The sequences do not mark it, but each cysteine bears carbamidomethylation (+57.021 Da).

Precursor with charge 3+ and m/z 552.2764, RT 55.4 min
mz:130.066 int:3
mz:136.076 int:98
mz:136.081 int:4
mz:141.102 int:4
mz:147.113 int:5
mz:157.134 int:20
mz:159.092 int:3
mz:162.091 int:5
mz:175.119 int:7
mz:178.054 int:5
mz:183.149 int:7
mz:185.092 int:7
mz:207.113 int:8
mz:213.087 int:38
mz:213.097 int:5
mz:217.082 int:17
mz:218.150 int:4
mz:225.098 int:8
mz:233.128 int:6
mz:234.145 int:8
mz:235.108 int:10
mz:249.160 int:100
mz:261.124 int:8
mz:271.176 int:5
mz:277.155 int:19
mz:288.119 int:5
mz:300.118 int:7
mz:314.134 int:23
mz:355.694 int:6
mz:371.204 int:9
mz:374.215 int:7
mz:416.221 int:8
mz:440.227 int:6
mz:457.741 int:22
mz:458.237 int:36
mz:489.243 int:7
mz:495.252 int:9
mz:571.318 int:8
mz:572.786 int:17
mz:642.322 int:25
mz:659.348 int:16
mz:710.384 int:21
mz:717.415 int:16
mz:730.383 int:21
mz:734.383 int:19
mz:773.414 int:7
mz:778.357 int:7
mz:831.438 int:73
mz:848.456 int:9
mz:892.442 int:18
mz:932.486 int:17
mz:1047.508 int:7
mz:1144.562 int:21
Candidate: YIFSPDTPYISHSK
Conf.: 99%
Elemental formula: C78H111N17O23
Mass error: +2.1 ppm
Intensity explained: 71%
Bonds covered: 11 of 13
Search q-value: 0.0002
Protein: Nebulin (Neb, A0A571BF58)
Location: 5159-5172
Protein's organism: Mus musculus
Residues whose order the peaks leave open: Y1-I2, F3-S4
Fragment ions: [(136.076, "Imm-Y"), (147.113, "y1+"), (185.092, "int(SP)"), (207.113, "int(FS-CO)"), (213.087, "int(PD)"), (217.082, "int(DT)"), (225.098, "int(SH)"), (233.128, "int(PY-CO)"), (234.145, "y2+"), (235.108, "int(FS)"), (249.160, "a2+"), (261.124, "int(PY)"), (277.155, "b2+"), (300.118, "int(SPD)"), (314.134, "int(PDT)"), (371.204, "y3+"), (416.221, "y7++"), (440.227, "y4-H2O+"), (457.741, "y8-H2O++"), (458.237, "y4+"), (571.318, "y5+"), (572.786, "y10++"), (734.383, "y6+"), (831.438, "y7+"), (932.486, "y8+"), (1047.508, "y9+"), (1144.562, "y10+")]

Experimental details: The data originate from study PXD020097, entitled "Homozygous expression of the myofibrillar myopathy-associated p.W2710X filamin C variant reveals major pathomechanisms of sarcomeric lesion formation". The sample was taken from Mus musculus. The study examines homozygous knock-in mice carrying the myofibrillar myopathy-associated filamin C p.W2711X truncation to uncover mechanisms of sarcomeric lesion formation. Type I and type II fibers were laser-microdissected from soleus muscle of homozygous and wild-type mice and compared by label-free spectral-counting proteomics. Recorded for this sample: material: soleus muscle fiber sarcoplasm, laser-microdissected; extract: tryptic digest. Digestion enzyme: trypsin. Recorded on Q Exactive.